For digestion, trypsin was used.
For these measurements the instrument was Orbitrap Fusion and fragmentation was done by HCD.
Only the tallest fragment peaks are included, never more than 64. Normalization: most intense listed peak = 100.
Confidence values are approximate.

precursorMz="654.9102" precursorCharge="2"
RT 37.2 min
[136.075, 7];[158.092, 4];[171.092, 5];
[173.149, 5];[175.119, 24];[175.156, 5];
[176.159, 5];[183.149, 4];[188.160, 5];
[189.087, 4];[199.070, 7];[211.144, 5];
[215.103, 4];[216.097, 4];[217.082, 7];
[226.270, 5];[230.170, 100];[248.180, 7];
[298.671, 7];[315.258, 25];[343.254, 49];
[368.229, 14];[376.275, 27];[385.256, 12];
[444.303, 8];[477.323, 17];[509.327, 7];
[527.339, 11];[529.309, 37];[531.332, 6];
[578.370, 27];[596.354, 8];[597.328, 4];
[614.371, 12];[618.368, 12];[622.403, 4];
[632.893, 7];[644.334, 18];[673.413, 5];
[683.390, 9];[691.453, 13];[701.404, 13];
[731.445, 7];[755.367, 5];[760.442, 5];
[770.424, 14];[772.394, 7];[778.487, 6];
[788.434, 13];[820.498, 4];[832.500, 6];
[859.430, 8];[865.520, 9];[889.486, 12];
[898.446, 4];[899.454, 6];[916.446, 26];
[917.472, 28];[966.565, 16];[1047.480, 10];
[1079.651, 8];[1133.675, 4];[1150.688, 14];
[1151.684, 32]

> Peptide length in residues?
It contains 8 residues.

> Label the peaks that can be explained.
ion	m/z
cleaved tag	230.170
a1	315.258
b1	343.254
y1	376.275
b2	444.303
y2	477.323
b3	531.332
y3	578.370
b4	618.368
y4	691.453
b5	731.445
y5	778.487
b6	832.500
y6	865.520
y7	966.565

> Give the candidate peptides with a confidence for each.
  [+229.1629]-LTSSLTTK[+229.1629], 98%

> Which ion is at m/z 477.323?
The peak at m/z 477.323 belongs to y2, i.e. the last 2 residues (TK), charge 1+.